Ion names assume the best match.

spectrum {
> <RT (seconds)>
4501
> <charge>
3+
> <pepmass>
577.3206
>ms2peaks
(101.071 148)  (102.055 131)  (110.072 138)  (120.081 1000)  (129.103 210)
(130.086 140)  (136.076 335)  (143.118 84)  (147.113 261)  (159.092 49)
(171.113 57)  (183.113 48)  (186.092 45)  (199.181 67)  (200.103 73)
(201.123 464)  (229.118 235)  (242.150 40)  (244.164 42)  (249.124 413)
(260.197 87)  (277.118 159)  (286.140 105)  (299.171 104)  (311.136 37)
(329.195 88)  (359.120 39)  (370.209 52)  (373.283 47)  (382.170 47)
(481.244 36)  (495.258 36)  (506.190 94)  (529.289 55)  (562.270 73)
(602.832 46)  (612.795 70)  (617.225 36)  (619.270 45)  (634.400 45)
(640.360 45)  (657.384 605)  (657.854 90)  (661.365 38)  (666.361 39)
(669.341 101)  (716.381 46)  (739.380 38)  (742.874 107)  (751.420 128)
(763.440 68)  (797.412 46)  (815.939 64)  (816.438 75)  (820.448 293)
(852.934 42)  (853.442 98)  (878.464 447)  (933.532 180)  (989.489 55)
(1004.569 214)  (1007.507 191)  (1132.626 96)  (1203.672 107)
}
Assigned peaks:
101.071 → imm. Q
102.055 → imm. E
129.103 → y1-H2O
130.086 → y1-NH3
136.076 → imm. Y
143.118 → GL-CO internal
147.113 → y1
159.092 → imm. W
171.113 → GL internal
200.103 → QA internal
201.123 → a2
229.118 → b2
242.150 → LQ internal
286.140 → b3
299.171 → GLQ internal
329.195 → y5++
370.209 → GLQA internal
640.360 → y5-NH3
657.384 → y5
657.854 → y11-NH3++
666.361 → y11++
751.420 → y13++
797.412 → b8
815.939 → y14++
816.438 → y14++ M+1
820.448 → y6
933.532 → y7
1004.569 → y8
1132.626 → y9
1203.672 → y10
Possible peptides:
1. VEGLQAQALYPWRAK, probability 0.99
Theoretical neutral mass: 1728.9311 Da
Intensity explained: 54%
Bonds covered: 11 of 14
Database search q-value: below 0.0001
Protein match: Intersectin-1 (Itsn1, Q9Z0R4)
Location: 906-920
Taxon: Mus musculus
Measured neutral mass: 1728.940 Da
Stretches of unproven order: P11-A14
Likely co-fragmented peptide: FEDENFILK, 2+, precursor 577.79. Ions: y2 260.197, b2 277.118, y3 373.283, y6 763.440, y7 878.464, y8 1007.507

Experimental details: The sample material stems from Mus musculus. The sample: strain: C57BL/10J; extract: SDS lysate, MED FASP LysC and trypsin digest. The digest was prepared with trypsin. Acquired on Q Exactive HF with HCD.